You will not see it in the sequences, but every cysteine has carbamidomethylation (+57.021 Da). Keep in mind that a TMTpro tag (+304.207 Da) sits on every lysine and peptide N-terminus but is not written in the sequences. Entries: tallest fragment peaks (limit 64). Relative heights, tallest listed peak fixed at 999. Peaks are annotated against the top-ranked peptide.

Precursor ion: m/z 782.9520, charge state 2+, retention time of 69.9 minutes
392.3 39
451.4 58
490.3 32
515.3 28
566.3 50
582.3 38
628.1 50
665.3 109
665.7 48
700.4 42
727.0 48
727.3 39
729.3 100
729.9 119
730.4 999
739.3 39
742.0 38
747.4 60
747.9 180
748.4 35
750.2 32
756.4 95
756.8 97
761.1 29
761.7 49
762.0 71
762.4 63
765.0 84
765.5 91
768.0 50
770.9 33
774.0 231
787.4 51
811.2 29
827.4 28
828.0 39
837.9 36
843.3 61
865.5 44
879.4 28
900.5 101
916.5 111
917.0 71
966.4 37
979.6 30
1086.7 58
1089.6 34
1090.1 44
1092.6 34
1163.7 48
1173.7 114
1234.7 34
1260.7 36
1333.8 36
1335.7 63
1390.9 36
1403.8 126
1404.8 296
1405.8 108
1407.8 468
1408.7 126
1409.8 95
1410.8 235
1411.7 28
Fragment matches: 700.4 = y8, 787.4 = y9 +S, 900.5 = y10 +L, 1086.7 = y12 +SV, 1173.7 = y13 +S, 392.3 = b1 +S, 566.3 = b3 +SS, 665.3 = b4 +V, 865.5 = b6 +LS, 979.6 = b8 +GG, 1092.6 = b9 +L, 1163.7 = b10 +A, 1234.7 = b11 +A, 1333.8 = b12 +V, 1390.9 = b13 +G, 451.4 = a2, 774.0 = precursor-H2O^2
Putative peptide: SSSVLSGGLAAVGR - 90%
Calculated mass: 1563.8905 Da | Organism: Streptomyces formicae | Precursor neutral mass: 1563.889 Da | Residues the ladder does not order: none

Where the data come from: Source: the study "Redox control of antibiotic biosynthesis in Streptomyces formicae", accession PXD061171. Source species: Streptomyces formicae. Sample details: material: whole-cell biomass; medium: SFM agar; time: 5 days growth. Cleavage enzyme: trypsin. Instrument: Orbitrap Eclipse; fragmentation: CID. The fragment scans are low resolution (about ±0.5 m/z).